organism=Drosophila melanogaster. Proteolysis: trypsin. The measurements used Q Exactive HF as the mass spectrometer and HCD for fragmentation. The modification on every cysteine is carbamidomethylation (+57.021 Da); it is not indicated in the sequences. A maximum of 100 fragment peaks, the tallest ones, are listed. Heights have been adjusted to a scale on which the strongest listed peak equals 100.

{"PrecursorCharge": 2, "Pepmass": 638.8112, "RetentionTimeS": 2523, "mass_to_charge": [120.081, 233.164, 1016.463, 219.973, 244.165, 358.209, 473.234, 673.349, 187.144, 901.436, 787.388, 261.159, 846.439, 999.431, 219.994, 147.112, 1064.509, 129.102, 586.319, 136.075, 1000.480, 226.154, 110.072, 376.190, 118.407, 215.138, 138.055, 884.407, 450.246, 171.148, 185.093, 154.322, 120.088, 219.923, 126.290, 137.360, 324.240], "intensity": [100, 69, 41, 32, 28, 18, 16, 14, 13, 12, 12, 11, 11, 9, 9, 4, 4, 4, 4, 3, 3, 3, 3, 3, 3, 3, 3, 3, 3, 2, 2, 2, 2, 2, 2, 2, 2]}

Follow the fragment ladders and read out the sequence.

Precursor (2+) at m/z 638.8112: neutral mass 1275.608 Da.

From the C-terminus, the y series, with water plus one proton (19.018) as its origin:
y1 147.112: +128.094 = K
y2 244.165: +97.053 = P
y3 358.209: +114.044 = N
y4 473.234: +115.025 = D
y5 586.319: +113.085 = L/I
y6 673.349: +87.030 = S
y7 787.388: +114.039 = N
y8 901.436: +114.048 = N
y9 1016.463: +115.027 = D
Between the last y ion and the whole peptide (MH+): 260.15 = a gap that could be F + L/I

b ladder as read from the N-terminus, with a proton (1.007) as the base:
b2 261.159: +260.152 = a gap that could be F + L/I
b3 376.190: +115.031 = D

These singly charged ions give only part of the sequence: (260.152 Da)DNNSLDNPK. L = Leu or Ile.

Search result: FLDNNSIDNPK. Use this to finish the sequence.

260.152 = FL (calculated 260.152)
The peptide's calculated mass is 1275.610 Da.

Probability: 0.99
Assignments: 120.081: immonium F | 129.102: y1-H2O | 147.112: y1 | 226.154: y2-H2O | 233.164: a2 | 244.165: y2 | 261.159: b2 | 358.209: y3 | 376.190: b3 | 473.234: y4 | 586.319: y5 | 673.349: y6 | 787.388: y7 | 884.407: y8-NH3 | 901.436: y8 | 999.431: y9-NH3 | 1016.463: y9